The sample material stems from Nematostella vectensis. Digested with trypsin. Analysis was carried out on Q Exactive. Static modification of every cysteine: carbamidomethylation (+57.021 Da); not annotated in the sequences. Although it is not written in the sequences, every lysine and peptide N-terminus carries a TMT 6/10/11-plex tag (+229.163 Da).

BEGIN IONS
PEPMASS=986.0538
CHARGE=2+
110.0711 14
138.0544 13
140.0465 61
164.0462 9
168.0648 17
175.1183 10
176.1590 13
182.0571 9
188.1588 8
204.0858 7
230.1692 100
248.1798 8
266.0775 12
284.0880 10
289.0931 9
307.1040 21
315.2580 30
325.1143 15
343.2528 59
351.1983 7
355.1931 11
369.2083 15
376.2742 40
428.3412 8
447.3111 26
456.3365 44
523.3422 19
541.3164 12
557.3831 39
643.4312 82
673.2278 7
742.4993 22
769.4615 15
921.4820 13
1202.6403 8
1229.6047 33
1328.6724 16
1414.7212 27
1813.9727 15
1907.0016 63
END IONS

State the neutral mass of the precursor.
1970.093 Da, from (m/z − 1.00728) × 2.

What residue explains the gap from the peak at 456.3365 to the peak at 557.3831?
They sit 101.0466 apart, and that matches threonine (T) (residue mass 101.0477).

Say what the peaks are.
376.2742: y1 | 447.3111: y2 | 643.4312: y4 | 742.4993: y5 | 1202.6403: y9 | 1414.7212: y11 | 343.2528: b1 | 456.3365: b2 | 557.3831: b3 | 769.4615: b5 | 1229.6047: b9 | 1328.6724: b10 | 315.2580: a1 | 428.3412: a2 | 673.2278: int(PDEESD) | 230.1692: whole tag

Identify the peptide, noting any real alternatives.
* LITPDEESDVPVAK | 99%

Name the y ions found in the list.
y1, y2, y4, y5, y9 and y11.